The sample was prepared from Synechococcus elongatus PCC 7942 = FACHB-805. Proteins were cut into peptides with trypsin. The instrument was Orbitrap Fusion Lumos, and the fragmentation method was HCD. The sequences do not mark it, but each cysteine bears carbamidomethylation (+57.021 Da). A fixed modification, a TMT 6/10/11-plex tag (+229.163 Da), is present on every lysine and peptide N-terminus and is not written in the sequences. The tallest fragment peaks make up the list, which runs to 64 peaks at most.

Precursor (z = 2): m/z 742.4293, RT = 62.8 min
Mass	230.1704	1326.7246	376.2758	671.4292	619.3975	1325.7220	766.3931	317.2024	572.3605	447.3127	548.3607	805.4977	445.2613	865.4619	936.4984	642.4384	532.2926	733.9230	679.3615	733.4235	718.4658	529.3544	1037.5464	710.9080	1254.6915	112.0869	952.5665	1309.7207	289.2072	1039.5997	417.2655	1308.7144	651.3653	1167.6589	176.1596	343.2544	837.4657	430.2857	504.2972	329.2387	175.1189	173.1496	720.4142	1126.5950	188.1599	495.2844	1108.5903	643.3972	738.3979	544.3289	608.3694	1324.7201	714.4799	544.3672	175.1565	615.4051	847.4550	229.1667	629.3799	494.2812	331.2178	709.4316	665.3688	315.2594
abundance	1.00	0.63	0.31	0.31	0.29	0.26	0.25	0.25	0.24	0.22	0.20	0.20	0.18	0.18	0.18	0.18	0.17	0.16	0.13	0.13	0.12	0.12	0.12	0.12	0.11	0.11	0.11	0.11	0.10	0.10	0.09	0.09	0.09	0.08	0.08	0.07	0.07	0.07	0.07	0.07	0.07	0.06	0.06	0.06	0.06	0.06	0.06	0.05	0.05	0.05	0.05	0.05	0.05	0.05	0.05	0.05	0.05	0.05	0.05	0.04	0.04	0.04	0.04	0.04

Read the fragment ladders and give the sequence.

From precursor m/z 742.4293 and charge 2+, the neutral mass comes to 1482.844 Da.

Take water plus a proton (19.018) as the start and read the y series from the C-terminus:
y1 376.2758: +357.2580 = K(+229.16)
y2 447.3127: +71.0369 = A
y3 548.3607: +101.0480 = T
y4 619.3975: +71.0368 = A
y5 718.4658: +99.0683 = V
y6 805.4977: +87.0319 = S
y7 952.5665: +147.0688 = F
y8 1039.5997: +87.0332 = S
y9 1167.6589: +128.0592 = Q
From the final y ion to the full peptide (MH+): 316.19 = S with the terminal +229.16

Take a proton (1.007) as the start and read the b series from the N-terminus:
b1 317.2024: +316.1951 = S with the terminal +229.16
b2 445.2613: +128.0589 = Q
b3 532.2926: +87.0313 = S
b4 679.3615: +147.0689 = F
b5 766.3931: +87.0316 = S
b6 865.4619: +99.0688 = V
b7 936.4984: +71.0365 = A
b8 1037.5464: +101.0480 = T
b9 1108.5903: +71.0439 = A
Taking water and the last b ion from MH+ leaves 357.25 = K(+229.16)

Sequence matched: SQSFSVATAK (theoretical mass 1482.845 Da).

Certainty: 99%
Peak assignments: 230.1704 [whole tag] | 376.2758 [y1] | 619.3975 [y4] | 766.3931 [b5] | 317.2024 [b1] | 447.3127 [y2] | 548.3607 [y3] | 805.4977 [y6] | 445.2613 [b2] | 865.4619 [b6] | 936.4984 [b7] | 532.2926 [b3] | 733.9230 [precursor-NH3 2+] | 679.3615 [b4] | 733.4235 [precursor-H2O 2+] | 718.4658 [y5] | 1037.5464 [b8] | 952.5665 [y7] | 289.2072 [a1] | 1039.5997 [y8] | 417.2655 [a2] | 651.3653 [a4] | 1167.6589 [y9] | 837.4657 [a6] | 430.2857 [y2-NH3] | 504.2972 [a3] | 1108.5903 [b9] | 738.3979 [a5] | 847.4550 [b6-H2O]